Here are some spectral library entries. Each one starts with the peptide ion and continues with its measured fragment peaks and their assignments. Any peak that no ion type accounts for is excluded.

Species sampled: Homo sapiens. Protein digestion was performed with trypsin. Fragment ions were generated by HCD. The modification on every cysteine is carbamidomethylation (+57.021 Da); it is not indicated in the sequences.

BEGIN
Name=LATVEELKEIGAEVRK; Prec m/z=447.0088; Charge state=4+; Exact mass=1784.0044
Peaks
(101.072) 129 = internal-GA-CO; (102.055) 106 = imm(E); (129.066) 56 = internal-GA; (129.102) 860 = y1-H2O;
(130.086) 56 = y1-NH3; (145.097) 171 = internal-AT-CO; (147.113) 72 = y1; (157.134) 448 = a2;
(173.093) 115 = internal-AT; (173.129) 999 = internal-TV-CO; (183.113) 135 = internal-TV-H2O; (185.129) 212 = b2;
(201.124) 321 = internal-TV; (229.118) 135 = internal-VE; (231.097) 57 = internal-EE-CO; (241.083) 61 = internal-EE-H2O;
(242.186) 150 = internal-LK; (257.161) 51 = y4-H2O++; (259.092) 228 = internal-EE; (303.215) 67 = y2;
(358.161) 105 = internal-VEE; (371.231) 103 = internal-ELK; (372.178) 55 = internal-EEL; (402.283) 285 = y3;
(451.259) 51 = y8++; (500.275) 64 = internal-EELK; (515.307) 125 = y9++; (571.849) 90 = y10++;
(602.363) 134 = y5; (627.367) 60 = y11-H2O++; (627.852) 72 = b12++; (642.362) 47 = y6-NH3;
(659.384) 786 = y6; (691.887) 132 = y12-H2O++; (700.892) 202 = y12++; (750.426) 82 = y13++;
(772.468) 460 = y7; (883.499) 65 = y8-H2O; (901.511) 563 = y8; (1029.607) 157 = y9;
(1142.699) 49 = y10
END
Est. probability: 99%

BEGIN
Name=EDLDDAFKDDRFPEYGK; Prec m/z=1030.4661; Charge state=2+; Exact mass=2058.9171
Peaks
(120.081) 494 = imm(F); (129.102) 706 = y1-H2O; (204.134) 533 = y2; (229.119) 306 = internal-DL;
(245.076) 836 = b2; (340.149) 480 = b3-H2O; (344.145) 492 = internal-DLD; (367.197) 700 = y3;
(415.181) 344 = internal-LDDA; (570.203) 549 = b5-H2O; (593.295) 877 = y5; (736.863) 467 = y12++;
(794.378) 614 = y13++; (851.894) 264 = y14++; (896.462) 562 = y7; (1011.490) 999 = y8;
(1021.460) 564 = precursor-H2O++; (1049.458) 285 = b9; (1126.511) 959 = y9; (1254.612) 801 = y10;
(1401.671) 880 = y11
END
Est. probability: 99%